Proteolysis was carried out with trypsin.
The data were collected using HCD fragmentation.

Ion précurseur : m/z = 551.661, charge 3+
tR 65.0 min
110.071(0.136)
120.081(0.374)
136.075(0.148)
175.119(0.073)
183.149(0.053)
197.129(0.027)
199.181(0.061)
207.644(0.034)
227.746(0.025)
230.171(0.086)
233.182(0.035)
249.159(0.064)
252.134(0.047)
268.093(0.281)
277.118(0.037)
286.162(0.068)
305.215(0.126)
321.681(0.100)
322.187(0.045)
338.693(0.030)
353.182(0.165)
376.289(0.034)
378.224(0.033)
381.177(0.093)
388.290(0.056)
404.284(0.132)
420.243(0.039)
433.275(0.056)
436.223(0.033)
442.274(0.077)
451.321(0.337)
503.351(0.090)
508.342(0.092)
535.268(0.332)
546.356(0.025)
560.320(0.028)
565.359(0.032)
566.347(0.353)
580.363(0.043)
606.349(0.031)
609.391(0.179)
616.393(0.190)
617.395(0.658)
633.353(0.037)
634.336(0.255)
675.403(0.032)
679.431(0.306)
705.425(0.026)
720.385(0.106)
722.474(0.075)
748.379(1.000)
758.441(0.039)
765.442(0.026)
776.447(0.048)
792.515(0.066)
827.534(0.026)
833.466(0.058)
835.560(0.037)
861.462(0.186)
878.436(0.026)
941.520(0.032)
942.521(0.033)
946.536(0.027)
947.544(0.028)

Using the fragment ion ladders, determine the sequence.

The precursor has m/z 551.661 and charge 3+, which gives a neutral mass of 1651.961 Da.

The y series goes from the C-terminus, and its starting value is water plus a proton (19.018):
y1 451.321: +432.303 = K(+304.21)
y2 566.347: +115.026 = D
y3 679.431: +113.084 = L/I
y4 792.515: +113.084 = L/I
Going from the last y ion to the whole peptide (MH+): 860.45 = an unread stretch

For the b series, read from the N-terminus and start from a proton (1.007):
b1 420.243: +419.236 = D with the terminal +304.21
b2 535.268: +115.025 = D
b3 634.336: +99.068 = V
b4 748.379: +114.043 = N
b5 861.462: +113.083 = L/I

Answer: the peptide is (+304.21)-DDVNILLDK(+304.21), with calculated mass 1651.964 Da. Caveat: nothing in these steps tells L from I.

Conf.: confident
Explained peaks: 305.215 -> intact tag, 420.243 -> b(1)+, 451.321 -> y(1)+, 535.268 -> b(2)+, 566.347 -> y(2)+, 634.336 -> b(3)+, 679.431 -> y(3)+, 720.385 -> a(4)+, 748.379 -> b(4)+, 792.515 -> y(4)+, 833.466 -> a(5)+, 861.462 -> b(5)+